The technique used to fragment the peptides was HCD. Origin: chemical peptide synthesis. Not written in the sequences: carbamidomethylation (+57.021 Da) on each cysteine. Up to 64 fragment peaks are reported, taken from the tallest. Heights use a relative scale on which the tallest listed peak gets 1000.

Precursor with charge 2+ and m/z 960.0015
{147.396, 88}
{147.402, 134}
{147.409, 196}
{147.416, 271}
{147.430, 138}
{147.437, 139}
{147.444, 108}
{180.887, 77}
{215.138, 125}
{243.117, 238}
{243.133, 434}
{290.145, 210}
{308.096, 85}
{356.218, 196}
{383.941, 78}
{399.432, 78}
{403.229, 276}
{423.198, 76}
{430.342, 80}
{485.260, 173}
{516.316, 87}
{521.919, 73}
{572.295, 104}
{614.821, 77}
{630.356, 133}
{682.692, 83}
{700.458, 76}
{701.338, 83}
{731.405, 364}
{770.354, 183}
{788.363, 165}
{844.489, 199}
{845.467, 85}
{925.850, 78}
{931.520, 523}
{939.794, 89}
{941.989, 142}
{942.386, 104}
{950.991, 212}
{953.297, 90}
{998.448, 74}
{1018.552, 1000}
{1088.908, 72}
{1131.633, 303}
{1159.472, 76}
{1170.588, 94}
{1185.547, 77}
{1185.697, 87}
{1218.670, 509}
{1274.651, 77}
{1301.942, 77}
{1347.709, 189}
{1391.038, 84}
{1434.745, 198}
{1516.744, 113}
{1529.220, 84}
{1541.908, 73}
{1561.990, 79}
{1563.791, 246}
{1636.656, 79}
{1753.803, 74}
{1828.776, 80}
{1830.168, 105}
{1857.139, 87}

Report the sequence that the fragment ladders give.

The precursor ion at m/z 960.0015 carries charge 2+, so its neutral mass is 1917.988 Da.

y series, C-terminal end first, starting from the mass of water plus a proton (19.018):
y2 290.145: +271.127 = a gap (could be D + R, in either order)
y3 403.229: +113.084 = L/I
y4 516.316: +113.087 = L/I
y5 630.356: +114.040 = N
y6 731.405: +101.049 = T
y7 844.489: +113.084 = L/I
y8 931.520: +87.031 = S
y9 1018.552: +87.032 = S
y10 1131.633: +113.081 = L/I
y11 1218.670: +87.037 = S
y12 1347.709: +129.039 = E
y13 1434.745: +87.036 = S
y14 1563.791: +129.046 = E
Delta mass, final y ion to intact peptide (MH+): 355.20 = a gap, not read here

Start at 1.007 (a proton) and follow the b series from the N-terminus:
b2 243.133: +242.126 = a gap (could be E + L/I, or K + N, in either order)
b3 356.218: +113.085 = L/I
b4 485.260: +129.042 = E
b5 572.295: +87.035 = S
b6 701.338: +129.043 = E
b7 788.363: +87.025 = S

Putting the steps together: [242.126 Da]LESESLSSLTNLL[271.127 Da]. This is not a full sequence. Mass does not tell L from I, so L stands for either.

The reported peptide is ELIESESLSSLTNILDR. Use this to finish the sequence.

The gap of 242.126 is EL, calculated 242.127.
The gap of 271.127 is DR, calculated 271.128.
Peptide mass: 1917.990 Da (calculated).

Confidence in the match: 0.99
Explained peaks:
215.138 → a_2
243.133 → b_2
290.145 → y_2
356.218 → b_3
403.229 → y_3
485.260 → b_4
516.316 → y_4
572.295 → b_5
630.356 → y_5
701.338 → b_6
731.405 → y_6
770.354 → b_7-H2O
788.363 → b_7
844.489 → y_7
931.520 → y_8
950.991 → parent-H2O++
1018.552 → y_9
1131.633 → y_10
1170.588 → b_11-H2O
1218.670 → y_11
1347.709 → y_12
1434.745 → y_13
1563.791 → y_14